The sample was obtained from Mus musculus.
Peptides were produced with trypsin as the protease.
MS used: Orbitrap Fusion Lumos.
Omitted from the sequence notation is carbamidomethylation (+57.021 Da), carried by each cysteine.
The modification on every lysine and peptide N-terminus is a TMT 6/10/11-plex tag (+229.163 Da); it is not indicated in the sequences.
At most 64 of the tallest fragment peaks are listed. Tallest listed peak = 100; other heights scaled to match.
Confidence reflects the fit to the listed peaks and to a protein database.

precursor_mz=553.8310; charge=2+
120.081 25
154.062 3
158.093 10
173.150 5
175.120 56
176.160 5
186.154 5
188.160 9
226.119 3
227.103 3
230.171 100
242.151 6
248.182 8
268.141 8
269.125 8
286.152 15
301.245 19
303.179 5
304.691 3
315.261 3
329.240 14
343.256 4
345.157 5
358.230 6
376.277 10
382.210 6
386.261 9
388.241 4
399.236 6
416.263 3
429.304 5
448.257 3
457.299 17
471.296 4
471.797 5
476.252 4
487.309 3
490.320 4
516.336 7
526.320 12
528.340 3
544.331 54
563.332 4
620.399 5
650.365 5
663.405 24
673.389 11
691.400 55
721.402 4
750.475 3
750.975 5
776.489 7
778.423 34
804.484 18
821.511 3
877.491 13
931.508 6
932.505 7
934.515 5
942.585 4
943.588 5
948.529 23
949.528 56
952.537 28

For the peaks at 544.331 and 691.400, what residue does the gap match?
The separation is 147.069, consistent with phenylalanine (F) at residue mass 147.068.

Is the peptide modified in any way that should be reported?
None.

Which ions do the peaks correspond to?
175.120 y1 +R; 303.179 y2 +Q; 416.263 y3 +L; 563.332 y4 +F; 650.365 y5 +S; 721.402 y6 +A; 778.423 y7 +G; 329.240 b1 +V; 386.261 b2 +G; 457.299 b3 +A; 544.331 b4 +S; 691.400 b5 +F; 804.484 b6 +L; 158.093 y1-NH3; 286.152 y2-NH3; 399.236 y3-NH3; 526.320 b4-H2O; 673.389 b5-H2O; 301.245 a1; 429.304 a3; 516.336 a4; 663.405 a5; 776.489 a6; 242.151 internal LQ; 476.252 internal SFLQ; 120.081 immonium F; 230.171 cleaved tag

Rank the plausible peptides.
1. VGASFLQR, very strong

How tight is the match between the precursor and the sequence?
+2.5 ppm, based on a calculated m/z of 553.8296.

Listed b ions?
b1, b2, b3, b4, b5 and b6.

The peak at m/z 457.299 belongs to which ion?
m/z 457.299 = b3; the first 3 residues (VGA), charge 1+.

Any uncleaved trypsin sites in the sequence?
No.